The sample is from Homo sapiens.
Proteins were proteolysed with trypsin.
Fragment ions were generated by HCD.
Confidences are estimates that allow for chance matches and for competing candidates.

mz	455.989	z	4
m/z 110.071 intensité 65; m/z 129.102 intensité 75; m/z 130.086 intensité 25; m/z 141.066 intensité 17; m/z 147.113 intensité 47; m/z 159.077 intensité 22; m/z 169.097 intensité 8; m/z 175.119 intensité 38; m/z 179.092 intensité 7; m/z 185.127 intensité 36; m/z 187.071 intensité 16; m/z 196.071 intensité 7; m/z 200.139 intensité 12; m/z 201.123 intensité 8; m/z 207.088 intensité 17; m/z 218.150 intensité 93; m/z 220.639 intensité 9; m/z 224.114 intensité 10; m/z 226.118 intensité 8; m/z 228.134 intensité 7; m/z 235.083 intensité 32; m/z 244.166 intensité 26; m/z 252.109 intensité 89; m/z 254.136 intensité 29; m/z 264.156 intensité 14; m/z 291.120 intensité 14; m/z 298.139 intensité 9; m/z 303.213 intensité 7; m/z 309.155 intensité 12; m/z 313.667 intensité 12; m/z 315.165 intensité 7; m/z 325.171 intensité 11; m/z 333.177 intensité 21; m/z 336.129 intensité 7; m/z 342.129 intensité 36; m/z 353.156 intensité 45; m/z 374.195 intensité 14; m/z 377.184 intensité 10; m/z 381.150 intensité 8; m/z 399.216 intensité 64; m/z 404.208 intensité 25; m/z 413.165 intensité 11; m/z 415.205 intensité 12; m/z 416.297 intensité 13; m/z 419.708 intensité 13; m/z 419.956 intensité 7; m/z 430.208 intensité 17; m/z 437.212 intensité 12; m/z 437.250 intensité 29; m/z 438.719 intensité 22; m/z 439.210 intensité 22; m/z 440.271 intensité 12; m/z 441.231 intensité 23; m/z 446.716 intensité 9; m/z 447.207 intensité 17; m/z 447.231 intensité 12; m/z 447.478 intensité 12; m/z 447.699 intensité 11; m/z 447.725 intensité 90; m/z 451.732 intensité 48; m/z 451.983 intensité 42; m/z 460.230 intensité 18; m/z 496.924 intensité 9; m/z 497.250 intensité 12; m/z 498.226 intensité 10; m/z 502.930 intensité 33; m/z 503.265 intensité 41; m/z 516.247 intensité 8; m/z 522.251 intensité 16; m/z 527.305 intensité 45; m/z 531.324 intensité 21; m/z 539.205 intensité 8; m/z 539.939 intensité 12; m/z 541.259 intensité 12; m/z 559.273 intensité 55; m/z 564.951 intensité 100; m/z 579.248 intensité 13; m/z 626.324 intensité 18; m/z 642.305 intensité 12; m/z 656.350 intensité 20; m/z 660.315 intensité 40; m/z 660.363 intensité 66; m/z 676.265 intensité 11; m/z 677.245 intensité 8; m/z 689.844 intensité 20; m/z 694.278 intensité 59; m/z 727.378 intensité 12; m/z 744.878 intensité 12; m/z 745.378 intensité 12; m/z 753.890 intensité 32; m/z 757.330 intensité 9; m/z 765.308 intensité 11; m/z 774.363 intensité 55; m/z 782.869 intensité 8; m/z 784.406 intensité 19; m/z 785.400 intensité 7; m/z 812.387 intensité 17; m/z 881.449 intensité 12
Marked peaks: 110.071: imm(H) | 129.102: y1-H2O | 130.086: y1-NH3 | 147.113: y1 | 169.097: b2-NH3 | 220.639: y3 2+ | 226.118: internal-PGA | 264.156: y4 2+ | 298.139: b3-NH3 | 303.213: y2 | 315.165: b3 | 413.165: internal-GEPE | 440.271: y3 | 441.231: y8 2+ | 451.732: precursor-NH3 4+ | 451.983: precursor-NH3 4+ 13C | 498.226: internal-PERD | 502.930: y13 3+ | 503.265: y13 3+ 13C | 527.305: y4 | 541.259: b5 | 564.951: y15 3+ | 579.248: internal-PGAESH | 626.324: internal-PERDK | 656.350: y5 | 727.378: y6 | 744.878: y13-H2O 2+ | 745.378: y13-NH3 2+ | 753.890: y13 2+ | 784.406: y7 | 812.387: b7 | 881.449: y8
Candidate: KGEPERDKPGAESHRK - 0.99
Mods: none; Explained intensity: 35%; Taxon: Homo sapiens; Precursor neutral mass: 1819.927 Da; Stretches of unproven order: G2-E3, P4-E5, R6-D7